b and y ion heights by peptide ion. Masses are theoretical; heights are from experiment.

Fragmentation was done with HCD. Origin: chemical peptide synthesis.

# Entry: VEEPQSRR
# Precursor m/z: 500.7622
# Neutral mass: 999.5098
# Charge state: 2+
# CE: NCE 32
# peak_mz	I(rel)	assignment
322.185	1000	y5++
386.707	870	y6++
229.118	590	b2
175.119	400	y1
643.363	280	y5
451.228	180	y7++
826.405	110	b7
358.161	90	b3
772.406	70	y6
418.252	50	y3
$$$$

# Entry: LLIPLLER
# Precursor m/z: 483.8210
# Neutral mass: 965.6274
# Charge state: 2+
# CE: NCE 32
# peak_mz	I(rel)	assignment
627.382	1000	y5
227.175	440	b2
740.466	220	y6
314.195	180	y5++
175.119	70	y1
530.330	70	y4
417.246	60	y3
853.551	30	y7
370.737	20	y6++
$$$$

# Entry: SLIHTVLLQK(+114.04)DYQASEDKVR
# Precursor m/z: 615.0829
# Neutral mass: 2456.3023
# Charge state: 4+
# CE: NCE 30
# peak_mz	I(rel)	assignment
764.466	1000	b7
726.857	940	y11++
605.789	830	y10++
733.384	600	y6
651.382	570	b6
804.421	560	y7
201.123	480	b2
715.375	450	y17+++
790.887	410	y12++
548.275	330	y9++
565.288	290	y13+++
847.429	290	y13++
517.309	280	y4
877.551	280	b8
451.266	270	b4
646.352	270	y5
402.282	230	y3
552.314	230	b5
175.119	170	y1
367.196	170	y6++
484.907	140	y11+++
259.158	130	y4++
753.069	130	y18+++
932.480	120	y8
1004.029	120	y16++
402.714	110	y7++
903.971	110	y14++
1005.609	110	b9
1095.543	110	y9
274.187	100	y2
466.743	90	y8++
527.594	80	y12+++
602.983	80	y14+++
624.377	80	b10++
382.737	70	b7++
953.505	70	y15++
1210.570	70	y10
201.645	50	y3++
314.207	50	b3
326.195	50	b6++
439.279	50	b8++
669.688	40	y16+++
681.891	40	b11++
763.422	40	b12++
323.680	30	y5++
$$$$

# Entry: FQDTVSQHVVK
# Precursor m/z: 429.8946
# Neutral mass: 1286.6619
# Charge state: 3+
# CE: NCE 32
# peak_mz	I(rel)	assignment
697.399	1000	y6
147.113	380	y1
482.309	300	y4
246.181	250	y2
796.468	250	y7
173.128	230	y3++
276.134	230	b2
349.203	170	y6++
345.250	150	y3
398.737	120	y7++
610.367	110	y5
897.515	70	y8
391.161	60	b3
492.209	60	b4
506.775	60	y9++
449.261	40	y8++
241.658	30	y4++
1012.542	30	y9
472.217	10	b8++
$$$$

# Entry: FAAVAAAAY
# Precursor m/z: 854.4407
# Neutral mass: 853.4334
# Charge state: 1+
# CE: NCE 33
# peak_mz	I(rel)	assignment
290.150	1000	b3
531.293	460	b6
219.113	360	b2
389.218	270	b4
460.255	270	b5
602.330	220	b7
253.118	130	y2
182.081	70	y1
707.372	30	y8
$$$$

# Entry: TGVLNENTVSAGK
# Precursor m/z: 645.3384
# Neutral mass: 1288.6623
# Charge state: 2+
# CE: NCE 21
# peak_mz	I(rel)	assignment
258.145	1000	b3
919.448	778	y9
1032.532	593	y10
362.203	556	y4
371.229	370	b4
676.362	370	y7
516.770	352	y10++
566.304	296	y11++
805.405	296	y8
204.134	278	y2
275.171	185	y3
159.076	130	b2
485.272	130	b5
562.320	130	y6
461.272	111	y5
614.314	111	b6
594.815	74	y12++
928.473	74	b9
147.113	56	y1
1015.505	56	b10
728.357	19	b7
829.405	19	b8
1086.543	19	b11
$$$$

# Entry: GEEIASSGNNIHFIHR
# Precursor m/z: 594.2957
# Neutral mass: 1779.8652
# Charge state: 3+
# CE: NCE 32
# peak_mz	I(rel)	assignment
676.845	1000	y12++
187.071	740	b2
641.326	730	y11++
316.114	580	b3
709.389	490	y5
597.810	370	y10++
572.330	290	y4
312.178	230	y2
733.387	230	y13++
175.119	220	y1
554.294	220	y9++
425.262	190	y3
822.473	130	y6
797.908	90	y14++
429.198	60	b4
525.783	60	y8++
355.198	50	y5++
936.516	50	y7
468.762	40	y7++
500.235	30	b5
1050.559	30	y8
1194.613	30	y10
1281.645	30	y11
411.740	20	y6++
1352.682	10	y12
$$$$

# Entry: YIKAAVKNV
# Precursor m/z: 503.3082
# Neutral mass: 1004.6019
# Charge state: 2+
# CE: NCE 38
# peak_mz	I(rel)	assignment
729.462	1000	y7
360.224	950	y3
232.129	640	y2
601.367	610	y6
547.324	440	b5
476.287	420	b4
365.235	390	y7++
646.392	380	b6
277.155	310	b2
459.293	300	y4
530.330	200	y5
118.086	180	y1
774.487	80	b7
405.250	70	b3
842.546	70	y8
444.769	60	b8++
$$$$

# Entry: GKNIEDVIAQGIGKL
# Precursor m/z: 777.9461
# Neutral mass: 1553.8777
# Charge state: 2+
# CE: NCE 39
# peak_mz	I(rel)	assignment
186.124	1000	b2
300.167	280	b3
317.218	250	y3
487.324	170	y5
260.197	140	y2
686.420	110	y7
413.251	70	b4
430.302	50	y4
1142.642	50	y11
756.389	40	b7
799.504	40	y8
542.293	30	b5
615.382	30	y6
657.320	30	b6
1013.599	30	y10
869.473	20	b8
898.572	20	y9
940.510	20	b9
1125.590	20	b11
1255.726	20	y12
1369.769	10	y13
$$$$